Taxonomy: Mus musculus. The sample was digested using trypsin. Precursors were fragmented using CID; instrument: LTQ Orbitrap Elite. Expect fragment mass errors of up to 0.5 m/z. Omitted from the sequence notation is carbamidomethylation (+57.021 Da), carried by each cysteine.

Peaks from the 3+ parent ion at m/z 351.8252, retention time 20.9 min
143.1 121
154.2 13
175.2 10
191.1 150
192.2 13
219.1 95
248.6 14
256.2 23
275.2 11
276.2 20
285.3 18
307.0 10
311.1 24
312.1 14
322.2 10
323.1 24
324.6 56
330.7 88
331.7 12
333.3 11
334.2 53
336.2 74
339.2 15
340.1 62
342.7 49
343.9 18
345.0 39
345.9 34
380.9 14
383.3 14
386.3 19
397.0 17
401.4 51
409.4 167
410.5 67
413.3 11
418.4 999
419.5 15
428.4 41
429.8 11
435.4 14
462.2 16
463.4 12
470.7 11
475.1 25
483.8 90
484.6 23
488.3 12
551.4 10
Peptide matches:
1. SMFHTQM[Oxidation]R (firm, 98%)
Formula: C43H68N14O13S2
Calculated mass: 1052.4532 Da
Protein: Histone-lysine N-methyltransferase Smyd1 (Smyd1, P97443)
Location: 226-233
Neutral mass: 1052.454 Da
Peak assignments:
a2 191.1
b2 219.1
y6-H2O^2+ 409.4
y6^2+ 418.4
y7^2+ 483.8